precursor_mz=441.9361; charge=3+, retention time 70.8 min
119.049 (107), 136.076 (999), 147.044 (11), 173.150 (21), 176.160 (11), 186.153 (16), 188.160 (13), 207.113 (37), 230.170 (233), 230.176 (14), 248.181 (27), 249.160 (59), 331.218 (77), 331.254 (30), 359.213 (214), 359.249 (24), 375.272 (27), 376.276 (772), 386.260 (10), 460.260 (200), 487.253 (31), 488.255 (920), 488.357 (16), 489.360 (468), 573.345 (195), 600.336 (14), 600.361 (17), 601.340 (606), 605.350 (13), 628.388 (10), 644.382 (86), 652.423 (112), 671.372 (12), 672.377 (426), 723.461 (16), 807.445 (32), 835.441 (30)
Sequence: [+229.1629]-EELAYLK[+229.1629]
Probability correct: 99%
Matched intensity: 92%
Cleavages seen: 6 of 6
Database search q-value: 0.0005
Residues whose order the peaks leave open: none
Fragment annotation:
136.076: immonium Y
230.170: whole tag
331.218: a1
359.213: b1
359.249: y1-NH3
376.276: y1
460.260: a2
488.255: b2
489.360: y2
573.345: a3
601.340: b3
644.382: a4
652.423: y3
672.377: b4
723.461: y4
807.445: a5
835.441: b5

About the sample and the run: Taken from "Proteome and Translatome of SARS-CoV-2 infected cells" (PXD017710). Organism(s): Homo sapiens. Conditions of this sample: run type: fraction series; material: cells; fraction: 4. Enzyme: trypsin. The instrument in this experiment was Q Exactive HF; ions were fragmented by HCD.